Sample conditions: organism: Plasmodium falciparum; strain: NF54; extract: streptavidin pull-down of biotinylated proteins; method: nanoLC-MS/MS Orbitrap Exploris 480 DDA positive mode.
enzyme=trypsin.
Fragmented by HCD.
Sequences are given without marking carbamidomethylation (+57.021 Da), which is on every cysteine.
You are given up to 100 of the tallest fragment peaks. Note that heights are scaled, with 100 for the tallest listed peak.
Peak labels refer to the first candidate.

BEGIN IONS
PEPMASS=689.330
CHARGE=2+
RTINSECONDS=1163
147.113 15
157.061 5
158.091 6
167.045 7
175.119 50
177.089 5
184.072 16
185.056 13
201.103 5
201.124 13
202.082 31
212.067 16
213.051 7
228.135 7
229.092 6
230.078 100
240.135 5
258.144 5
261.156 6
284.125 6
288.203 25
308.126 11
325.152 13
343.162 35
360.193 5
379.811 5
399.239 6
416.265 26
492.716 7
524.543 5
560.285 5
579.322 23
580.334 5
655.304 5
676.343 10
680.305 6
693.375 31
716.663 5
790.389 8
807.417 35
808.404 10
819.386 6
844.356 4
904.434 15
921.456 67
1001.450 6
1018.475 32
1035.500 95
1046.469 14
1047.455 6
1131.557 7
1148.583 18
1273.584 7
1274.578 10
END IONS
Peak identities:
b2: 230.078
y8: 1035.500
y7: 921.456
y1: 175.119
b3: 343.162
y6: 807.417
y8-NH3: 1018.475
a2: 202.082
y5: 693.375
y3: 416.265
y2: 288.203
y4: 579.322
y9: 1148.583
b2-H2O: 212.067
y7-NH3: 904.434
b3-H2O: 325.152
y5-NH3: 676.343
y6-NH3: 790.389
b2-NH3: 213.051
LN internal: 228.135
y9-NH3: 1131.557
y3-NH3: 399.239
NN internal: 229.092
y1-NH3: 158.091
Top hit: NDLNNNNYQIR (0.99)
Monoisotopic mass: 1376.6433 Da; Backbone bonds with an ion: 9 of 10; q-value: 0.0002; Precursor neutral mass: 1376.645 Da; Order not shown by the fragments: N1-D2